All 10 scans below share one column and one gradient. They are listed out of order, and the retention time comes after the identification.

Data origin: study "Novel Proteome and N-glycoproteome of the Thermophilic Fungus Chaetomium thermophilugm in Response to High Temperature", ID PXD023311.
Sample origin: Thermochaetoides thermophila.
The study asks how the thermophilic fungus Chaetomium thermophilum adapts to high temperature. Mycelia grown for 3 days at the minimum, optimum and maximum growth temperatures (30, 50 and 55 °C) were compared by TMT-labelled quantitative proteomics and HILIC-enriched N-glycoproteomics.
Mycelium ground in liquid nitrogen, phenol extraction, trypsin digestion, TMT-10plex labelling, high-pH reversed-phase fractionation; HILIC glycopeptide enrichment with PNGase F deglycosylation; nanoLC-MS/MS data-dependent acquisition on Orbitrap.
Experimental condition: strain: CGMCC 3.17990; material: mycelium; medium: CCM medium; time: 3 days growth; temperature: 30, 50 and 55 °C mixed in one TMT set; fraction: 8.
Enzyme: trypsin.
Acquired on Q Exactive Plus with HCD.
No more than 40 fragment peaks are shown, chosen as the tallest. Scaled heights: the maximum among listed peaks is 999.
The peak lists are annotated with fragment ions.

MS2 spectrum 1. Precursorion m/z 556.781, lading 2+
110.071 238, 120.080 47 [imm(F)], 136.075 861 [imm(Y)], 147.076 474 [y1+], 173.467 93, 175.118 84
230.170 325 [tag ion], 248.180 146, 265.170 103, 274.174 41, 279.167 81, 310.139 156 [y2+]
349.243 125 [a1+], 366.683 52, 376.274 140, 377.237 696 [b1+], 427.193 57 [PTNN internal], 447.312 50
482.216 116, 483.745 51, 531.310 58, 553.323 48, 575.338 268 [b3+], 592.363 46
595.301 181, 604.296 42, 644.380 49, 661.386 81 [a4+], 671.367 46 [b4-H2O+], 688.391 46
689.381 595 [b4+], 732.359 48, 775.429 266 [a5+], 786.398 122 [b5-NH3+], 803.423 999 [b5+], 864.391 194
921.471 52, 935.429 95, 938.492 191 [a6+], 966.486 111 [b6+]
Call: [+229.1629]-FPTNNYQ 0.95
RT: 19.7 min

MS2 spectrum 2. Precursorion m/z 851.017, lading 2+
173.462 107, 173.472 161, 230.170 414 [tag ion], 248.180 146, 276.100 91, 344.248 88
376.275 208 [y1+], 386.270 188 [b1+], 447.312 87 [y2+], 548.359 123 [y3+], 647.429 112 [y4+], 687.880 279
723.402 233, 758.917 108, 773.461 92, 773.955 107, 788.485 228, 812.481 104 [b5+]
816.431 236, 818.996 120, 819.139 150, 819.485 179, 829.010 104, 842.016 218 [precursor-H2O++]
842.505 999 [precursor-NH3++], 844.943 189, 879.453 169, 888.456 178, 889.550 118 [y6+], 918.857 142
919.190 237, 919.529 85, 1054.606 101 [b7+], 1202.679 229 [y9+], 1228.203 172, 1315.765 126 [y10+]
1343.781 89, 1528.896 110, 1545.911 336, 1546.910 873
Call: [+229.1629]-RLPSELEVTAK[+229.1629] 0.99
RT: 18.7 min

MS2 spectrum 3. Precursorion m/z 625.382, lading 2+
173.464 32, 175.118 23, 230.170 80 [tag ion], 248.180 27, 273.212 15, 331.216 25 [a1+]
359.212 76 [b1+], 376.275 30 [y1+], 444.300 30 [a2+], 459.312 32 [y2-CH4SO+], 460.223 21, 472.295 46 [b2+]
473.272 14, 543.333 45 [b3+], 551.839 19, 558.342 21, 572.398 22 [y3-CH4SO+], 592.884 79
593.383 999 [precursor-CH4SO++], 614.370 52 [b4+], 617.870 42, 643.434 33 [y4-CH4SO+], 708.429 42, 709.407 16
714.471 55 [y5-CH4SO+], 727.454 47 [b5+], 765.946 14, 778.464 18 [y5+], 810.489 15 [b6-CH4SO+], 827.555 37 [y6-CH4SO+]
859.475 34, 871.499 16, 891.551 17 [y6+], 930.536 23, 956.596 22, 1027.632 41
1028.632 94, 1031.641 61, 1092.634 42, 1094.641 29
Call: [+229.1629]-EIAALM[+15.9949]K[+229.1629] 0.99
RT: 19.2 min

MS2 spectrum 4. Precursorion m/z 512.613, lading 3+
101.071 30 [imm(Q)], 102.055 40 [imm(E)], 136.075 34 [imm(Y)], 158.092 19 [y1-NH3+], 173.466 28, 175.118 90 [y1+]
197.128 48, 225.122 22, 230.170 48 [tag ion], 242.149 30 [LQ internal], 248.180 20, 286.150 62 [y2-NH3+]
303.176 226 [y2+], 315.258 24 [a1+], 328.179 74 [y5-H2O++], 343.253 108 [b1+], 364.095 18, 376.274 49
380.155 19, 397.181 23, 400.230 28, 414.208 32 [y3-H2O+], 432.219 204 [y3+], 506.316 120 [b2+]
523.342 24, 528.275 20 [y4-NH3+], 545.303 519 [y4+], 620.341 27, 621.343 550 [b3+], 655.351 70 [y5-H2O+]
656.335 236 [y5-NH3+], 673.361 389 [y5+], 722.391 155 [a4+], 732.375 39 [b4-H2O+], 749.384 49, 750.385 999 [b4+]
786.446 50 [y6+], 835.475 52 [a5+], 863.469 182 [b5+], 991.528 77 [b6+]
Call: [+229.1629]-LYDELQLEQR 0.99
RT: 24.5 min

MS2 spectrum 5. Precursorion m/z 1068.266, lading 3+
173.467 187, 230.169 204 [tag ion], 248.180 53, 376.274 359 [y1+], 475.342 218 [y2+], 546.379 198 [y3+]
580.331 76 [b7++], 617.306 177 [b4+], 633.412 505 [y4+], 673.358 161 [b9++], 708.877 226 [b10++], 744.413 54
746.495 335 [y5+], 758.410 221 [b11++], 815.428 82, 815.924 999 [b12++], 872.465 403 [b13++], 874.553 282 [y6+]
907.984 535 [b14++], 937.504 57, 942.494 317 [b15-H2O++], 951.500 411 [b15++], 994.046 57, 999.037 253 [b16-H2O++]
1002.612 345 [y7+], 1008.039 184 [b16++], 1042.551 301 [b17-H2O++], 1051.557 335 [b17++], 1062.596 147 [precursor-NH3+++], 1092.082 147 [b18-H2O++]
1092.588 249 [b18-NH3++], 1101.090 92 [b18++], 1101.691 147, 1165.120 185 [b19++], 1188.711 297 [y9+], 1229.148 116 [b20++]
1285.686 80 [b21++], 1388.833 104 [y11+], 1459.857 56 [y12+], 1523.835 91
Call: [+229.1629]-SGQDK[+229.1629]GQGEAVDLASLSVQQLSAVK[+229.1629] 0.99
RT: 29.0 min

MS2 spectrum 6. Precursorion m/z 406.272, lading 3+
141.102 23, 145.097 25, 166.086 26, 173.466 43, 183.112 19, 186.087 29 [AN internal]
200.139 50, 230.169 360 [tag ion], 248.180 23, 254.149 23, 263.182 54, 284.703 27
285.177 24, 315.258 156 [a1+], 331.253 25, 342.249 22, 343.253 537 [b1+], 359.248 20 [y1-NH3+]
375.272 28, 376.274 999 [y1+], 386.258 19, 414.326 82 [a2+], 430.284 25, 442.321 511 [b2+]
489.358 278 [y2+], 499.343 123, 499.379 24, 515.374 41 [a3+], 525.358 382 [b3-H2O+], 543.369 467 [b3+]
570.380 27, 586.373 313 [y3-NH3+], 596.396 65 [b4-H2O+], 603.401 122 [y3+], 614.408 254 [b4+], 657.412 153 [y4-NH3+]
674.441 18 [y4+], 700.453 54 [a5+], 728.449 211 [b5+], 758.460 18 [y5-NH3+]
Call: [+229.1629]-LVTANLK[+229.1629] 0.99
RT: 20.4 min

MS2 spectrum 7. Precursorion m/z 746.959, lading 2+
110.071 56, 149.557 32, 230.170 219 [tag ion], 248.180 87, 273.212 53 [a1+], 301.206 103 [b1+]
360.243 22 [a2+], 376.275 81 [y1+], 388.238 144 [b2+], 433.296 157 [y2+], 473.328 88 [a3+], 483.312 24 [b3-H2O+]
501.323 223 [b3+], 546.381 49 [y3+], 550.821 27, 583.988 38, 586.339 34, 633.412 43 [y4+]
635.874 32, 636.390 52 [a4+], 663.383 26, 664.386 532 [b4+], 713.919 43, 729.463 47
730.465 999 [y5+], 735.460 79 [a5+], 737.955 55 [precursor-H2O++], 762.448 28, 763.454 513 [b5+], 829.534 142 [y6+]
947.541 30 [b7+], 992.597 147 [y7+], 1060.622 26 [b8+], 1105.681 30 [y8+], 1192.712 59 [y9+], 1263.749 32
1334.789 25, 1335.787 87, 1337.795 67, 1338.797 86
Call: [+229.1629]-ASIYVPSIGK[+229.1629] 0.99
RT: 24.5 min

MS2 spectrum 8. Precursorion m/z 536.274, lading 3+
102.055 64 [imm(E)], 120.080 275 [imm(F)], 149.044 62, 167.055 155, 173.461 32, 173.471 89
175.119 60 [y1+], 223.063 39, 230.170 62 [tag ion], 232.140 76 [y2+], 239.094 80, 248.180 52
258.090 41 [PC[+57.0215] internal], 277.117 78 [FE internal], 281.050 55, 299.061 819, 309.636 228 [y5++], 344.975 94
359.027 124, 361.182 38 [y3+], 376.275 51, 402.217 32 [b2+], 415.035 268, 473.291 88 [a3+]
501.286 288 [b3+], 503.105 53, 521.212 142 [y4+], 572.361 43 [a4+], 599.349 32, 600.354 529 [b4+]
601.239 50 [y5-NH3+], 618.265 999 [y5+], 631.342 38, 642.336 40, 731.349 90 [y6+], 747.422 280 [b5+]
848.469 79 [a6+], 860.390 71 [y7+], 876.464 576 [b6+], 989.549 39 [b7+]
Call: [+229.1629]-DGVVFEIPC[+57.0215]EGR 0.99
RT: 25.7 min

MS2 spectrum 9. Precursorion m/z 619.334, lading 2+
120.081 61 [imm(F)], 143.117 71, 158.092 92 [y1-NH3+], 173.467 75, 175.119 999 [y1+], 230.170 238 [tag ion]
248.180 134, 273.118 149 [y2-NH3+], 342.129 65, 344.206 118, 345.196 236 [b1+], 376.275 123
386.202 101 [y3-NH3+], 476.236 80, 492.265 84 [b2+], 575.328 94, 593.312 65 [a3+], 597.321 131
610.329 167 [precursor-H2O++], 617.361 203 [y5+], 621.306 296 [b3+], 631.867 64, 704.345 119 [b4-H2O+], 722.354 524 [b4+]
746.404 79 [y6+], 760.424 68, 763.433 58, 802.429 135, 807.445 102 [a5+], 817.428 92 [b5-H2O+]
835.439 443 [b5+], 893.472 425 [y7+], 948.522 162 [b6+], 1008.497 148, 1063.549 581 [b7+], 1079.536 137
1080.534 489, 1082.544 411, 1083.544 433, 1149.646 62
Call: [+229.1629]-DFETILDR 0.99
RT: 26.2 min

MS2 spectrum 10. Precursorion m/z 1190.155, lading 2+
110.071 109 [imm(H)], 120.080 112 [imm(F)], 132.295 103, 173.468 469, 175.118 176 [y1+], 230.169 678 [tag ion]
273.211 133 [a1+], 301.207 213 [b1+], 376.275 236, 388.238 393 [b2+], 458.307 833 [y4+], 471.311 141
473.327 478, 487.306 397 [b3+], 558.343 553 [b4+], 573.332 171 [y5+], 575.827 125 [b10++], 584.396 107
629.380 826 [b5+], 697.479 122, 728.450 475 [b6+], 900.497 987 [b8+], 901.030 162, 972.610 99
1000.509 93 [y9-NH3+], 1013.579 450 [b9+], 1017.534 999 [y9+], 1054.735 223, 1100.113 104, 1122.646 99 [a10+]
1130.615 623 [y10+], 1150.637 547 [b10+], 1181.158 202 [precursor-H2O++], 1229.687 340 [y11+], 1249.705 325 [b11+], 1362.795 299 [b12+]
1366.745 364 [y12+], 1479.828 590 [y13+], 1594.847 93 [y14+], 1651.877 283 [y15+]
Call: [+229.1629]-ASVAAVGDLHVLPFAEDLGLR 0.90
RT: 33.0 min